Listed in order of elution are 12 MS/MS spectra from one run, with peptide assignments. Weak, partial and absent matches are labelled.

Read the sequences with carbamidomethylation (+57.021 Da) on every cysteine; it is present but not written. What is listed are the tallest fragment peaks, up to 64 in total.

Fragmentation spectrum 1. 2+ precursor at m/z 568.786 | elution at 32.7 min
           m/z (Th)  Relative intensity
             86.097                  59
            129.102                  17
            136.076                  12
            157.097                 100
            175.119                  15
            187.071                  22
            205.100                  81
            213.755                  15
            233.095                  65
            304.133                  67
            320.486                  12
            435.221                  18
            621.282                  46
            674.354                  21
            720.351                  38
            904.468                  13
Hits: {"TMALVGESGSGK": "high"}
Cleavages seen: 5 of 11
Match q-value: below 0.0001
Precursor neutral mass: 1135.557 Da
Order not fixed by the main ion series: T1-M2, G6-E7, S8-K12
Ions assigned:
- 435.22: y5
- 621.28: y7
- 720.35: y8
- 904.47: y10
- 233.10: b2
- 304.13: b3
- 129.10: y1-18
- 205.10: a2
- 157.10: int VG
- 187.07: int GE
- 86.10: Imm-L/I

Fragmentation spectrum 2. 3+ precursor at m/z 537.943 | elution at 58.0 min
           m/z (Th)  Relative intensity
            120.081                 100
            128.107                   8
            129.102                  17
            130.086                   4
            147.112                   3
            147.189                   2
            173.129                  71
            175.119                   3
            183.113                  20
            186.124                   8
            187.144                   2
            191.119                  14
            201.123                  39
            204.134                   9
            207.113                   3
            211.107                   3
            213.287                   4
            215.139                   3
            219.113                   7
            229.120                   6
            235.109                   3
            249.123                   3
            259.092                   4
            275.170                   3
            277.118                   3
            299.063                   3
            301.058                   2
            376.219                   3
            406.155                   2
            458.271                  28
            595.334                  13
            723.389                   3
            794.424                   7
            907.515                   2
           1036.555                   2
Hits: {"EVAFEELAQHPVSR": "very high"}
Cleavages seen: 8 of 13
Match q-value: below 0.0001
Precursor neutral mass: 1610.807 Da
Order not fixed by the main ion series: E1-V2, A3-E5, P11-S13
Ions assigned:
- 175.12: y1
- 458.27: y4
- 595.33: y5
- 723.39: y6
- 794.42: y7
- 907.52: y8
- 1036.56: y9
- 229.12: b2
- 211.11: b2-18
- 201.12: a2
- 191.12: int AF-28
- 219.11: int AF
- 249.12: int FE-28
- 259.09: int EE
- 277.12: int FE
- 120.08: Imm-F

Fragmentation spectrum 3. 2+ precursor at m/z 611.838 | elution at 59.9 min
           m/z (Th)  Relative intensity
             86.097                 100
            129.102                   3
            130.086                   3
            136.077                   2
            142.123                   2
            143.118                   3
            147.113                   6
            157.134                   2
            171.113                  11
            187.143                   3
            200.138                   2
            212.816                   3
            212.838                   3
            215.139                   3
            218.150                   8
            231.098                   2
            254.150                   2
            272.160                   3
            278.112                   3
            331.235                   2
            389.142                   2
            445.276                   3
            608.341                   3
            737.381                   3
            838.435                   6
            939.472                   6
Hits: {"LGLTTEYNIAK": "very high"}
Cleavages seen: 9 of 10
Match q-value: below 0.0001
Precursor neutral mass: 1221.661 Da
Order not fixed by the main ion series: L1-G2
Ions assigned:
- 147.11: y1
- 218.15: y2
- 331.24: y3
- 445.28: y4
- 608.34: y5
- 737.38: y6
- 838.44: y7
- 939.47: y8
- 171.11: b2
- 129.10: y1-18
- 130.09: y1-17
- 200.14: y2-18
- 143.12: a2
- 187.14: int LT-28
- 215.14: int LT
- 231.10: int TE
- 254.15: int GLT-18
- 272.16: int GLT
- 278.11: int YN
- 86.10: Imm-L/I
- 136.08: Imm-Y

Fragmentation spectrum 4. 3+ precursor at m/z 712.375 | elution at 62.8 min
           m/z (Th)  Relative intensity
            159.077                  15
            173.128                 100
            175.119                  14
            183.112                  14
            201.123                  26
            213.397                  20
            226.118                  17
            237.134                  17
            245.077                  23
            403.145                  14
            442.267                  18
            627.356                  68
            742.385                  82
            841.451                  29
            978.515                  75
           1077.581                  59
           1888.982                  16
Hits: {"VTGTDELDKVVHVDQGPIGR": "high"}
Cleavages seen: 7 of 19
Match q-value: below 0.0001
Precursor neutral mass: 2134.103 Da
Order not fixed by the main ion series: V1-T2, G3-V10, Q15-G19
Ions assigned:
- 175.12: y1
- 627.36: y6
- 742.39: y7
- 841.45: y8
- 978.52: y9
- 1077.58: y10
- 201.12: b2
- 183.11: b2-18
- 173.13: a2
- 159.08: int TG
- 237.13: int VH
- 245.08: int DE
- 403.15: int GTDE
- 442.27: int DKVV

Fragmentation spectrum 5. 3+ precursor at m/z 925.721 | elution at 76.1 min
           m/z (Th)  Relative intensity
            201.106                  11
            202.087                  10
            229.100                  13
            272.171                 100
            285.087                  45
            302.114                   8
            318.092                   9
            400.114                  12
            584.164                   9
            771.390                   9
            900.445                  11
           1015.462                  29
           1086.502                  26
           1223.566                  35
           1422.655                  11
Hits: {"WDDSDDLDPMYAQHADEAVEAEPR": "high"}
Cleavages seen: 8 of 23
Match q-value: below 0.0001
Precursor neutral mass: 2774.141 Da
Order not fixed by the main ion series: W1-D2, D3-Y11, A12-Q13, A18-E22, P23-R24
Ions assigned:
- 272.17: y2
- 771.39: y7
- 900.45: y8
- 1015.46: y9
- 1086.50: y10
- 1223.57: y11
- 1422.66: y13
- 302.11: b2
- 201.11: int PM-28
- 229.10: int PM
- 318.09: int DDS

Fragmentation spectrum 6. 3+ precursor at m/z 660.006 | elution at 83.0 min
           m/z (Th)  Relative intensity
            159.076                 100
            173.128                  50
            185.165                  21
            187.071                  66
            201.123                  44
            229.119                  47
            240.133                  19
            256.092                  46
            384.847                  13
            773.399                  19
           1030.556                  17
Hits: {"DASLVESFVEKPDLETAK": "low"}
Precursor neutral mass: 1976.996 Da
Ions assigned:
- 773.40: y7
- 1030.56: y9
- 187.07: b2
- 201.12: y2-17
- 256.09: b3-18
- 159.08: a2
- 229.12: int VE

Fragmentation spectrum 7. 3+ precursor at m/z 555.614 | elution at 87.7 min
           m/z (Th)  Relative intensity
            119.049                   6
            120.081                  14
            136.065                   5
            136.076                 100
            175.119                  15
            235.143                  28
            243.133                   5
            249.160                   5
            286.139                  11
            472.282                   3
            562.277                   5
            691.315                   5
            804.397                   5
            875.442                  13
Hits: {"YVDGILEALEYSHR": "high"}
Cleavages seen: 5 of 13
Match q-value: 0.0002
Precursor neutral mass: 1663.820 Da
Order not fixed by the main ion series: Y1-E7, Y11-H13
Ions assigned:
- 175.12: y1
- 562.28: y4
- 691.32: y5
- 804.40: y6
- 875.44: y7
- 235.14: a2
- 243.13: int LE
- 286.14: int DGI
- 136.08: Imm-Y

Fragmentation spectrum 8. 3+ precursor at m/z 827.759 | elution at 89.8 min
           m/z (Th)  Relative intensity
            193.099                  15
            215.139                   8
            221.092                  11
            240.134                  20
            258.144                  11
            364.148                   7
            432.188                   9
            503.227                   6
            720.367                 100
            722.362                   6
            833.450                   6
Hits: {"GSIINVSSTAGLQGYEALPGYNAAK": "low"}
Precursor neutral mass: 2480.255 Da
Ions assigned:
- 720.37: y7
- 833.45: y8
- 258.14: b3
- 240.13: b3-18
- 193.10: int GY-28
- 221.09: int GY
- 364.15: int YEA
- 432.19: int PGYN
- 503.23: int PGYNA

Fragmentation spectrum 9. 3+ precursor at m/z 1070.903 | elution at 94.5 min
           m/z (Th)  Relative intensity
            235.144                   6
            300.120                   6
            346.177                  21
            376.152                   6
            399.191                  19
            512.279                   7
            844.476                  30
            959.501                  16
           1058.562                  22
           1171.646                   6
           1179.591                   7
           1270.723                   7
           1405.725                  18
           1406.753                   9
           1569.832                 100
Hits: {"LSYVNSDKGITNLHVPSDVIVDASMPALVR": "low"}
Precursor neutral mass: 3209.687 Da
Ions assigned:
- 844.48: y8
- 959.50: y9
- 1058.56: y10
- 1171.65: y11
- 1270.72: y12
- 1569.83: y15
- 1405.73: b13
- 346.18: b3-18
- 300.12: int PSD
- 399.19: int VPSD

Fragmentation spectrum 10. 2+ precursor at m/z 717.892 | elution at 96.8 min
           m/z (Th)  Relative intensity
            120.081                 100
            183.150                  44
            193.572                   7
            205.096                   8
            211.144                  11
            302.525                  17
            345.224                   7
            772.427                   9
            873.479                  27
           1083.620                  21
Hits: {"FGFPLTDAAAVVAR": "high"}
Cleavages seen: 5 of 13
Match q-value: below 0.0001
Precursor neutral mass: 1433.769 Da
Order not fixed by the main ion series: F1-G2, P4-L5, D7-V11, V12-R14
Ions assigned:
- 345.22: y3
- 772.43: y8
- 873.48: y9
- 1083.62: y11
- 205.10: b2
- 183.15: int PL-28
- 211.14: int PL
- 120.08: Imm-F

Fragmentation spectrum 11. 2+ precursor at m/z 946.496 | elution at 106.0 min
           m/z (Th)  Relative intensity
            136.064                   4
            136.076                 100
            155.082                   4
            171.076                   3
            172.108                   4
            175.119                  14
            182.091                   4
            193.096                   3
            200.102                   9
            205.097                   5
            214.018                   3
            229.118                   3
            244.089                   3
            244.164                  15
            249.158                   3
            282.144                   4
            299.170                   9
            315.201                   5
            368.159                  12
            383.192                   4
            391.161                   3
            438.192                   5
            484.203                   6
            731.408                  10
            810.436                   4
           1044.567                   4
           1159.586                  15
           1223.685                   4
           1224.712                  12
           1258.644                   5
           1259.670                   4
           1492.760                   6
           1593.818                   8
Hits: {"QAVTSFVDVVDSAAVLDR": "high"}
Cleavages seen: 8 of 17
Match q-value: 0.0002
Precursor neutral mass: 1890.977 Da
Order not fixed by the main ion series: Q1-A2, S5-F6, V9-D11, S12-D17
Ions assigned:
- 175.12: y1
- 731.41: y7
- 1044.57: y10
- 1159.59: y11
- 1258.64: y12
- 1492.76: y14
- 1593.82: y15
- 200.10: b2
- 299.17: b3
- 182.09: b2-18
- 282.14: b3-17
- 383.19: b4-17
- 172.11: a2

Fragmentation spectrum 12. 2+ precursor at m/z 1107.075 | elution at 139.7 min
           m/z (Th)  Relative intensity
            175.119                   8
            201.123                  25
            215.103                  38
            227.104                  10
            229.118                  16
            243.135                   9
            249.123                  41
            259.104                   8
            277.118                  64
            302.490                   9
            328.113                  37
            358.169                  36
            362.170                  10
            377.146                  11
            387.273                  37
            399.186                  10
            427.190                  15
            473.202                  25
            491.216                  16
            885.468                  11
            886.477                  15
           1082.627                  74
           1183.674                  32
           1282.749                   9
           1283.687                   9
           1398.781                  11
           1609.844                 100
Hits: {"EFVDLPDDVTPEAVLADLVR": "high"}
Cleavages seen: 8 of 19
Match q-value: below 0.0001
Precursor neutral mass: 2212.135 Da
Order not fixed by the main ion series: E1-F2, V3-D4, P6-D8, P11-D17, L18-V19
Ions assigned:
- 175.12: y1
- 387.27: y3
- 1082.63: y10
- 1183.67: y11
- 1282.75: y12
- 1609.84: y15
- 277.12: b2
- 491.22: b4
- 259.10: b2-18
- 473.20: b4-18
- 249.12: a2
- 201.12: int VT
- 215.10: int VD
- 227.10: int PE
- 229.12: int DL
- 328.11: int PDD
- 362.17: int FVD
- 399.19: int TPEA

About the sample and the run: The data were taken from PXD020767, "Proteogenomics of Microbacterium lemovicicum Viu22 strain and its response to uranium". Source organism: Microbacterium sp. LEw-1055. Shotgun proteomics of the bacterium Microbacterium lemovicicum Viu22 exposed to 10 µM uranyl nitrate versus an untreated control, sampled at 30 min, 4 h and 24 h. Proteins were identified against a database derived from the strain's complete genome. The digest was prepared with trypsin. The mass spectrometer was Q Exactive HF.